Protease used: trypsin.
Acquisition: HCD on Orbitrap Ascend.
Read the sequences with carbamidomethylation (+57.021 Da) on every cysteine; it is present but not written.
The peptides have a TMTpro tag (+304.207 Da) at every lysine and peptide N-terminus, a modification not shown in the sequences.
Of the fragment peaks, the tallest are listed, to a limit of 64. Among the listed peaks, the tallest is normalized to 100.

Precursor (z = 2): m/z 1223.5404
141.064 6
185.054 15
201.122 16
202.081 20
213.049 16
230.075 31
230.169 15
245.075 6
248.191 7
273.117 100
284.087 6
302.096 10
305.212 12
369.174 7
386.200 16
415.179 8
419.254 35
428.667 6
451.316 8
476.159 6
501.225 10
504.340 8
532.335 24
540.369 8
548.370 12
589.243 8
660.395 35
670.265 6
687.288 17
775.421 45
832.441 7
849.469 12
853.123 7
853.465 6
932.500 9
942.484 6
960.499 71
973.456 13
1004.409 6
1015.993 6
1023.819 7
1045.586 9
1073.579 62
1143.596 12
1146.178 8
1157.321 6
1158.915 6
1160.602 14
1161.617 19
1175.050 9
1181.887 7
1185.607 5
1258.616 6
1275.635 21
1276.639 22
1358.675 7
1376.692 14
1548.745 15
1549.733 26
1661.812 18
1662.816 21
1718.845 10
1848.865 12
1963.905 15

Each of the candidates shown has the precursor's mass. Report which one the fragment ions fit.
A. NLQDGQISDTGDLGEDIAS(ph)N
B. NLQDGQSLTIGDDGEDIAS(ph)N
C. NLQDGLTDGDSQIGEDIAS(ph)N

Option A. Matched b and y ions by option: 13 for A, 9 for B and 9 for C.

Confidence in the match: 0.99
Annotation:
| m/z | ion |
|---|---|
| 201.122 | IS internal |
| 202.081 | y2-H3PO4 |
| 245.075 | ED internal |
| 273.117 | y3-H3PO4 |
| 284.087 | GED-H2O internal |
| 302.096 | GED internal |
| 305.212 | whole tag |
| 386.200 | y4-H3PO4 |
| 415.179 | DLGE internal |
| 419.254 | b1 |
| 501.225 | y5-H3PO4 |
| 504.340 | a2 |
| 532.335 | b2 |
| 660.395 | b3 |
| 687.288 | y7-H3PO4 |
| 775.421 | b4 |
| 832.441 | b5 |
| 932.500 | a6 |
| 942.484 | b6-H2O |
| 960.499 | b6 |
| 1045.586 | a7 |
| 1073.579 | b7 |
| 1143.596 | b8-NH3 |
| 1160.602 | b8 |
| 1258.616 | b9-NH3 |
| 1275.635 | b9 |
| 1276.639 | b9 isotope |
| 1358.675 | b10-H2O |
| 1376.692 | b10 |
| 1548.745 | b12 |
| 1661.812 | b13 |
| 1662.816 | b13 isotope |
| 1718.845 | b14 |